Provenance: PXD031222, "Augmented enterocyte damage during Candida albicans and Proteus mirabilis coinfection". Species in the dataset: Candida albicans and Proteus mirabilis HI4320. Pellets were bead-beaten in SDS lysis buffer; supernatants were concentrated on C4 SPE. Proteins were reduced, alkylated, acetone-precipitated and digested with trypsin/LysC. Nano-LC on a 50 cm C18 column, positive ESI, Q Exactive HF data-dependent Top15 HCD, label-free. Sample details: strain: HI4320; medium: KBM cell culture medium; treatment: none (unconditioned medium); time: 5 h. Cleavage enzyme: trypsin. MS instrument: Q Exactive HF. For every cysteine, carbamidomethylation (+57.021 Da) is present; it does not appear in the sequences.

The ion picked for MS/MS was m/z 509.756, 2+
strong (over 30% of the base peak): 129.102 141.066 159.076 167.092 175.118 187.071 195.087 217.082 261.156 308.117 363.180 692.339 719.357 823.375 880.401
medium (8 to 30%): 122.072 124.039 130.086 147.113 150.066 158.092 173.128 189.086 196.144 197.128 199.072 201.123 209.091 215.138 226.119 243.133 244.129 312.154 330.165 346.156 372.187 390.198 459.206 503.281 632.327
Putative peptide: GEISELENK
Certainty: confident
Modifications: none; Elemental formula: C42H71N11O18; Calculated mass: 1017.4979 Da; Bonds covered: 7 of 8; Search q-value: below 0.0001; Protein match: Phage shock protein A (pspA, B4EWK6); Protein positions: 120-128; Measured neutral mass: 1017.497 Da; Stretches of unproven order: G1-E2
Peak identities: 159.08 (a2), 187.07 (b2), 261.16 (y2), 129.10 (y1-H2O), 719.36 (y6), 503.28 (y4), 372.19 (y3-H2O), 330.17 (EIS internal), 147.11 (y1), 244.13 (y2-NH3), 390.20 (y3), 130.09 (y1-NH3), 312.15 (EIS-H2O internal), 632.33 (y5), 459.21 (EISE internal)
Probable co-eluting peptide: HGMSLEGMR/2 at m/z 509.23, with 175.12 (y1), 195.09 (b2), 363.18 (y3), 692.34 (y6), 823.38 (y7), 880.40 (y8)